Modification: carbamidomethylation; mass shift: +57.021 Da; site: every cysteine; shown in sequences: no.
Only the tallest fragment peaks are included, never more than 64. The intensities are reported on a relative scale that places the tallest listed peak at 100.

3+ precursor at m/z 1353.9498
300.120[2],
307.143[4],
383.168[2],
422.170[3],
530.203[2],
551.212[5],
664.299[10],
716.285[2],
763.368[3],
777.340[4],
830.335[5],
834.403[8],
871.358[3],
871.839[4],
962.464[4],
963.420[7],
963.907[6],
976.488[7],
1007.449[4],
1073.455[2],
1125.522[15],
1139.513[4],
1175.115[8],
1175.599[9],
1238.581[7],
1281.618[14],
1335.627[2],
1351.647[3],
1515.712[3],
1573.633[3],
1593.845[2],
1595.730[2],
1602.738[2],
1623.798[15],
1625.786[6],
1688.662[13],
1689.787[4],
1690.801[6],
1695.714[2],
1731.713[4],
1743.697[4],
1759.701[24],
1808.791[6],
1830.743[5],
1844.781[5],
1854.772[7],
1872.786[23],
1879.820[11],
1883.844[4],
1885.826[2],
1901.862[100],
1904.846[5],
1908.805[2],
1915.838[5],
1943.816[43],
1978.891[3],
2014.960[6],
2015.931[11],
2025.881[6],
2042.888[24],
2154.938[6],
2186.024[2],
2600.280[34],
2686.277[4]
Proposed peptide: TSGHM(+15.99)WNKDDQEQDALAVIPDSSYAGVYQAVIEDCK selected as M+3
Chance of being right: 0.98
Protein match: Isocitrate dehydrogenase [NADP] (icd2, A0ABY3ZAJ5); Protein positions: 357-392; Observed mass: 4058.828 Da (M+3 peak); Residues whose order the peaks leave open: T1-H4, K8-D9, D10-Q13, P20-D21, Y24-A25, G26-V27, C35-K36
Fragment ions: 300.120 = int PDS | 307.143 = y2 | 383.168 = b4 | 422.170 = y3 | 530.203 = b5 | 551.212 = y4 | 664.299 = y5 | 716.285 = b6 | 763.368 = y6 | 830.335 = b7 | 834.403 = y7 | 871.358 = b15-H2O^2 | 871.839 = b15-NH3^2 | 962.464 = y8 | 963.420 = b17-H2O^2 | 963.907 = b17-NH3^2 | 1073.455 = b9 | 1125.522 = y9 | 1281.618 = y11 | 1335.627 = y12-NH3 | 1515.712 = y13 | 1573.633 = b13 | 1602.738 = y14 | 1688.662 = b14 | 1689.787 = y15 | 1690.801 = y15+i | 1695.714 = b15-CH4SO | 1731.713 = a15 | 1759.701 = b15 | 1808.791 = b16-CH4SO | 1844.781 = a16 | 1854.772 = b16-H2O | 1872.786 = b16 | 1879.820 = b17-CH4SO | 1883.844 = y17-H2O | 1901.862 = y17 | 1915.838 = a17 | 1943.816 = b17 | 1978.891 = b18-CH4SO | 2014.960 = y18 | 2015.931 = y18+i | 2025.881 = b18-NH3 | 2042.888 = b18

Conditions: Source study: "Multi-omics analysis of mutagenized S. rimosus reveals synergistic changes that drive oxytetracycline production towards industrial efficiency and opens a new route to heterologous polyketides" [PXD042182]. Organism: Streptomyces rimosus subsp. rimosus. Conditions of this sample: material: cells. Protease used: trypsin. Data acquired on Q Exactive HF. Processing: isotope clusters collapsed and converted to charge 1; other peaks left as measured.